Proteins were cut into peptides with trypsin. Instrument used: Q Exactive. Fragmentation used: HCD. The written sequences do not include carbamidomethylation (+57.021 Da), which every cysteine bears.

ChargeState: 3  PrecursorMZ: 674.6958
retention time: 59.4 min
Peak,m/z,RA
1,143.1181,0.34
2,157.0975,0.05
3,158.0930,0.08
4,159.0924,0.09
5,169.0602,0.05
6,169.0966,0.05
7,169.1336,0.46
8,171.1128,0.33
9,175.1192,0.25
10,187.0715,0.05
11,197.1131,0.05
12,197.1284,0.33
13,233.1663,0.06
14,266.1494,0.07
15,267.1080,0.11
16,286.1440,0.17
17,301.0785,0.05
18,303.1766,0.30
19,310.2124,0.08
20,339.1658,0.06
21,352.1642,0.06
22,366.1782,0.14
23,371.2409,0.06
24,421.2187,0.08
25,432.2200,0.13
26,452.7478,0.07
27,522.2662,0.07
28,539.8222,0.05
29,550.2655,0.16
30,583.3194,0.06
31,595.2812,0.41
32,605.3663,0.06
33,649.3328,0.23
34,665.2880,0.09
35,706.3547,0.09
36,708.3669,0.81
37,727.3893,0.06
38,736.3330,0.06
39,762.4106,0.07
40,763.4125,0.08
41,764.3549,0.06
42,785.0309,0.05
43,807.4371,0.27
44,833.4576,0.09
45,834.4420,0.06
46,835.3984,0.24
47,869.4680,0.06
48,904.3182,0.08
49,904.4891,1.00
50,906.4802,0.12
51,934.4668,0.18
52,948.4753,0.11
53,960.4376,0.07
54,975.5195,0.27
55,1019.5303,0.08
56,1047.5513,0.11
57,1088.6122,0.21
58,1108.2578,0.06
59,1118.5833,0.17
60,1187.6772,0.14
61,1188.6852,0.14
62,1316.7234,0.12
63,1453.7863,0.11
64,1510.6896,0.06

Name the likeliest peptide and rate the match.
#1 VADPSVHEVLAPVIYEQR, probability 99%

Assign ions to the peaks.
y7 at 904.4891; y5 at 708.3669; int(PV-CO) at 169.1336; y4 at 595.2812; a2 at 143.1181; b2 at 171.1128; int(PV) at 197.1284; y2 at 303.1766; y8 at 975.5195; y6 at 807.4371; y1 at 175.1192; b8 at 835.3984; int(PSVHEV) at 649.3328; y9 at 1088.6122; b9 at 934.4668; b3 at 286.1440; b11 at 1118.5833; int(PSVHE) at 550.2655; int(VHE) at 366.1782; y10 iso1 at 1188.6852; y10 at 1187.6772; y3 at 432.2200; y11 at 1316.7234; b10 at 1047.5513; y12 at 1453.7863; int(HE) at 267.1080; b7 at 706.3547; int(PVI) at 310.2124; y1-NH3 at 158.0930; int(PSVH) at 421.2187; y7 2+ at 452.7478; y12 2+ at 727.3893; int(AP) at 169.0966; int(AD) at 187.0715